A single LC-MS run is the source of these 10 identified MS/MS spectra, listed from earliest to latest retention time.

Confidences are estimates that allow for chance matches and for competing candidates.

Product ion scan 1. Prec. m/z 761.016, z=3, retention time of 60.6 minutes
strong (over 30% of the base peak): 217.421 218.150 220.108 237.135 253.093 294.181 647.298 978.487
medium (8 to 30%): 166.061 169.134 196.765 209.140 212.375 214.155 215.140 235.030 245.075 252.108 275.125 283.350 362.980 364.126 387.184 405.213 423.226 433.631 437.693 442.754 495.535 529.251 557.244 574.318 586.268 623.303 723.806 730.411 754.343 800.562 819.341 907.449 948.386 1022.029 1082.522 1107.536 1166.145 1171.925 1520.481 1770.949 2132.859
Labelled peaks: 294.181 is y2, 405.213 is y3-H2O, 423.226 is y3, 529.251 is a5, 557.244 is b5, 623.303 is y5, 754.343 is y6, 819.341 is b7, 1082.522 is y10
What it could be:
* ASFNHFDKDHSGALMAEEFK, very likely
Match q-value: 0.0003

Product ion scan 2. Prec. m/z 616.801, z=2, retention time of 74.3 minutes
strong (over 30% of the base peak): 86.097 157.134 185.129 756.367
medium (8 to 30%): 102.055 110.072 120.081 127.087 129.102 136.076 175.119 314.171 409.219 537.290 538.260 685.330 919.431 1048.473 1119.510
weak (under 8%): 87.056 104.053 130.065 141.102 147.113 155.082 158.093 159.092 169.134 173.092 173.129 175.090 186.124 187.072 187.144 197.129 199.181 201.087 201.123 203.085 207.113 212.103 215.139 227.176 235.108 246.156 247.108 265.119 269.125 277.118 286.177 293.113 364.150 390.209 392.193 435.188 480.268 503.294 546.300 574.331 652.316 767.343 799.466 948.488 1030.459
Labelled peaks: 86.097 is imm(L/I), 102.055 is imm(E), 120.081 is imm(F), 136.076 is imm(Y), 157.134 is a2, 158.093 is y1-NH3, 173.092 is int(AE-CO), 175.119 is y1, 185.129 is b2, 201.087 is int(AE), 207.113 is int(YA-CO), 235.108 is int(YA), 246.156 is y2, 265.119 is int(EY-CO), 277.118 is int(FE), 286.177 is a3, 293.113 is int(EY), 314.171 is b3, 364.150 is int(AEY), 392.193 is y3-NH3, 409.219 is y3, 435.188 is int(AEYA), 538.260 is y4, 685.330 is y5, 756.367 is y6, 919.431 is y7, 1030.459 is y8-H2O, 1048.473 is y8, 1119.510 is y9
What it could be:
* IAEYAFEYAR, near certain
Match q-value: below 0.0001

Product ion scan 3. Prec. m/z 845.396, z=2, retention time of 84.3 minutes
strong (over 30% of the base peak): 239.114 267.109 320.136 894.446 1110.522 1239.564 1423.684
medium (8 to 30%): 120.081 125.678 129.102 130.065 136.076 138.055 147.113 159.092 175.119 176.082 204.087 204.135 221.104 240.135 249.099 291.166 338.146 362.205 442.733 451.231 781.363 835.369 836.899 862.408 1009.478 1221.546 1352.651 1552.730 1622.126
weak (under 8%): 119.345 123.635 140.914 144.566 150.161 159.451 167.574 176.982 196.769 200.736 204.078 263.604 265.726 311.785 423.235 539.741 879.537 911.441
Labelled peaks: 136.076 is imm(Y), 159.092 is imm(W), 175.119 is y1, 239.114 is a2, 249.099 is b2-H2O, 267.109 is b2, 320.136 is b3-H2O, 338.146 is b3, 423.235 is a4, 451.231 is b4, 781.363 is y6, 894.446 is y7, 1009.478 is y8, 1110.522 is y9, 1221.546 is y10-H2O, 1239.564 is y10, 1352.651 is y11, 1423.684 is y12, 1552.730 is y13
What it could be:
* HEAIETDIGAYWER, near certain
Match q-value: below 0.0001

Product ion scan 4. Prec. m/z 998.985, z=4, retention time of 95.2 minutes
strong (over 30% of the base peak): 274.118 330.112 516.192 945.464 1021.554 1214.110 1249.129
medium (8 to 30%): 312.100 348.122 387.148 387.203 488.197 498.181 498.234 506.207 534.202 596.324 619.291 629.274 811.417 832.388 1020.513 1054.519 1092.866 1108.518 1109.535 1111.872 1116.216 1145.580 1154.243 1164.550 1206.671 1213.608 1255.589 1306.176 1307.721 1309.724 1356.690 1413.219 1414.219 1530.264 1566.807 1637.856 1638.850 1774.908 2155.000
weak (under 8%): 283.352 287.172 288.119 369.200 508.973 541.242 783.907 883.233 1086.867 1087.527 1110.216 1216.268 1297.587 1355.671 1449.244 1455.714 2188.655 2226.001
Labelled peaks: 274.118 is int(SW), 287.172 is int(TGK), 288.119 is int(ADT), 330.112 is b3-H2O, 348.122 is b3, 369.200 is y3, 387.203 is int(SWI), 506.207 is a4, 516.192 is b4-H2O, 534.202 is b4, 596.324 is y6, 629.274 is b5-H2O, 783.907 is y15(2+), 811.417 is y8, 1020.513 is y29(3+), 1021.554 is y10, 1116.216 is y32(3+), 1206.671 is y12, 1213.608 is y23(2+), 1214.110 is y23(2+) isotope, 1249.129 is y24(2+), 1307.721 is y13, 1413.219 is y27(2+), 1530.264 is y29(2+), 1566.807 is y15, 1637.856 is y16, 1638.850 is y16 isotope, 1774.908 is y17
What it could be:
* EMSWIADTYANTIAHTDINAHAC(cam)VTGKPISQGGIHGR, very likely
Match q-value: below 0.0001

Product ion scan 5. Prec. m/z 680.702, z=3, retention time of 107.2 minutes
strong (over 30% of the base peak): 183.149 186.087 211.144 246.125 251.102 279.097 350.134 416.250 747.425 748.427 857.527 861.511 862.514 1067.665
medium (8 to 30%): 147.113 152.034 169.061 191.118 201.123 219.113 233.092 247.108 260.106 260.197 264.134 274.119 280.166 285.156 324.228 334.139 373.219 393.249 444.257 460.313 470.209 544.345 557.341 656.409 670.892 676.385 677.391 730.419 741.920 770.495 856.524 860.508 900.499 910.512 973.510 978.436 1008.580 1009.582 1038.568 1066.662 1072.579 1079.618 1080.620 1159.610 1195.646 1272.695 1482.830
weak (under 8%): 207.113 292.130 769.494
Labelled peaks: 147.113 is y1, 169.061 is b2-NH3, 186.087 is b2, 285.156 is b3, 416.250 is y4, 544.345 is y5, 730.419 is y6, 741.920 is y13(2+), 973.510 is y8, 1072.579 is y9, 1159.610 is y10, 1272.695 is y11, 1482.830 is y13
What it could be:
* GQVC(cam)LPIISVENWKPATK, near certain
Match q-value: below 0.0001

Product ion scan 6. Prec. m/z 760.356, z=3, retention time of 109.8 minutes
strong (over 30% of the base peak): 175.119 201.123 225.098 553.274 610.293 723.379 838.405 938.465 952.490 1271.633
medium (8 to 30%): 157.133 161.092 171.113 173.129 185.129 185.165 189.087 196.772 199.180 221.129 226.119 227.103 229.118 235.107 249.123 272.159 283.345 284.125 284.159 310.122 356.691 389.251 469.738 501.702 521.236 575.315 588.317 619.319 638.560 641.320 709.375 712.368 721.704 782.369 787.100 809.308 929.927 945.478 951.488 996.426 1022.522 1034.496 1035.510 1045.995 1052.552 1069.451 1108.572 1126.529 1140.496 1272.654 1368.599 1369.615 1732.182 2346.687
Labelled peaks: 161.092 is a2, 175.119 is y1, 189.087 is b2, 553.274 is y5, 610.293 is y6, 723.379 is y7, 838.405 is y8, 951.488 is y9, 952.490 is y9 isotope, 1022.522 is y10, 1045.995 is y20(2+)
What it could be:
* STPDGTEHGDFLALDLGGSSFR, very likely
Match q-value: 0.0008

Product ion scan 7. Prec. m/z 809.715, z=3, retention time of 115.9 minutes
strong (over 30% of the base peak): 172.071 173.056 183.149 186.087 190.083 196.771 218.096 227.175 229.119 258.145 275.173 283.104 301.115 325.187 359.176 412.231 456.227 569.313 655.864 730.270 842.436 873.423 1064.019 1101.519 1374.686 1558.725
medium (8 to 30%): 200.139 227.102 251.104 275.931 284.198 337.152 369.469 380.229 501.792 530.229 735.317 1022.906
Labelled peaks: 173.056 is b2, 258.145 is y2-NH3, 275.173 is y2, 283.104 is b3-H2O, 301.115 is b3, 325.187 is int(PLN), 359.176 is int(LNM), 412.231 is y3, 456.227 is int(PLNM), 569.313 is int(PLNMI), 873.423 is y7, 1064.019 is y19(2+), 1101.519 is y9, 1558.725 is y14
What it could be:
* DGQPLNMILDDGGDLTNM(ox)VHQK, very likely
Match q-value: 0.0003

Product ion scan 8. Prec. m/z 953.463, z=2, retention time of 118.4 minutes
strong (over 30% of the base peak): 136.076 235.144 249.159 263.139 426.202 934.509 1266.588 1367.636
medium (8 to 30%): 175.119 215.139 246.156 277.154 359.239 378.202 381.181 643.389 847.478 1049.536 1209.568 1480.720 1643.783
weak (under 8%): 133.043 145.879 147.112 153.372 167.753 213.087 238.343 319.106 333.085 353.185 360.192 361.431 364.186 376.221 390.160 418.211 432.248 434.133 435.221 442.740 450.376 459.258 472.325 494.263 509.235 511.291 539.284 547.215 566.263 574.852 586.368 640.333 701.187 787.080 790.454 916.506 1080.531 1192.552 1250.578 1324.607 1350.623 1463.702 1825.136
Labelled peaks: 133.043 is imm(C(cam)), 136.076 is imm(Y), 175.119 is y1, 215.139 is int(IT), 235.144 is a2, 246.156 is y2, 249.159 is int(YI-CO), 263.139 is b2, 277.154 is int(YI), 319.106 is int(TGC(cam)), 333.085 is int(GC(cam)D), 359.239 is y3, 360.192 is int(YIT-H2O), 376.221 is int(VYI), 378.202 is int(YIT), 426.202 is b3, 434.133 is int(TGC(cam)D), 435.221 is int(YITG), 472.325 is y4, 511.291 is a4, 539.284 is b4, 586.368 is y5, 640.333 is b5, 643.389 is y6, 790.454 is y7, 847.478 is y8, 916.506 is y9-H2O, 934.509 is y9, 1049.536 is y10, 1209.568 is y11, 1266.588 is y12, 1367.636 is y13, 1463.702 is y14-NH3, 1480.720 is y14, 1643.783 is y15
What it could be:
* YVYITGC(cam)DSGFGNLLAR, near certain
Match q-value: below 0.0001

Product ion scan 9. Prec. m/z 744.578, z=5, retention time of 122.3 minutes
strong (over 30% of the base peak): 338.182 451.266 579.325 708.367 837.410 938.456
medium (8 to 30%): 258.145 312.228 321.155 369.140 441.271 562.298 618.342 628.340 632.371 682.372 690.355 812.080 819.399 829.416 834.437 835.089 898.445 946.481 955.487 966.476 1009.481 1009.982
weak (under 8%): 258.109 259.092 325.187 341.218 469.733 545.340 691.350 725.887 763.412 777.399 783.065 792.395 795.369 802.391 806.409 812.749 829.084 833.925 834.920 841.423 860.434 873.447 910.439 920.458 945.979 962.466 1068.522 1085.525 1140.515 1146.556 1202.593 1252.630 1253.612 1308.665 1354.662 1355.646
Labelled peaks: 258.109 is int(EQ), 258.145 is int(EK), 259.092 is int(EE), 312.228 is b3, 321.155 is y2-NH3, 338.182 is y2, 441.271 is b4, 451.266 is y3, 469.733 is y7(2+), 562.298 is y4-NH3, 579.325 is y4, 618.342 is b11(2+), 682.372 is b12(2+), 690.355 is y5-H2O, 708.367 is y5, 725.887 is b13(2+), 783.065 is b21(3+), 812.080 is b22(3+), 819.399 is y6-H2O, 833.925 is b15(2+), 837.410 is y6, 898.445 is b16(2+), 938.456 is y7, 945.979 is b17-H2O(2+), 946.481 is b17-NH3(2+), 1085.525 is y8, 1308.665 is b24-H2O(2+), 1354.662 is y11-H2O, 1355.646 is y11-NH3
What it could be:
* VIVEKPFGHDLQSSEELSTHLSSLFTEEQIYR, near certain
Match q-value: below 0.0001

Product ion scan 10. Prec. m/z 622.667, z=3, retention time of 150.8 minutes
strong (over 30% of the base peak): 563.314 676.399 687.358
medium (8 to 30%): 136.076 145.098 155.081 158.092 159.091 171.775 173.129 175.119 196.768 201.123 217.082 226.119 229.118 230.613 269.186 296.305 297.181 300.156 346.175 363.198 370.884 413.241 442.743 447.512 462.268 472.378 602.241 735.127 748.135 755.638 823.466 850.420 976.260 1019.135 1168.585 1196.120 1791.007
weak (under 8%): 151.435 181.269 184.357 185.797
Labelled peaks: 145.098 is a2, 155.081 is b2-H2O, 158.092 is y1-NH3, 173.129 is int(TV-CO), 175.119 is y1, 201.123 is int(TV), 217.082 is int(TD), 226.119 is b3-H2O, 229.118 is int(LD), 300.156 is int(ALD), 346.175 is y3-NH3, 363.198 is y3, 413.241 is int(ALDL), 462.268 is y4, 563.314 is y5, 676.399 is y6, 823.466 is y7, 1168.585 is y10
What it could be:
* ATALDLLTDEFLTVTSR, very likely
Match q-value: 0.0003

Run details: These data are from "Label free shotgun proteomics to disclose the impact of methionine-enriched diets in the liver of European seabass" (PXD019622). The biological source of the sample is Dicentrarchus labrax. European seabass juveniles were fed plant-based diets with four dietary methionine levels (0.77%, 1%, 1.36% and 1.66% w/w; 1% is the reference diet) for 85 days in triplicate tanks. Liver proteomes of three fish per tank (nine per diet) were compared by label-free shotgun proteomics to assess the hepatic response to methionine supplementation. Sample conditions: material: liver; time: 85 days of feeding. Proteolytic enzyme: trypsin. The measurements were made on Q Exactive.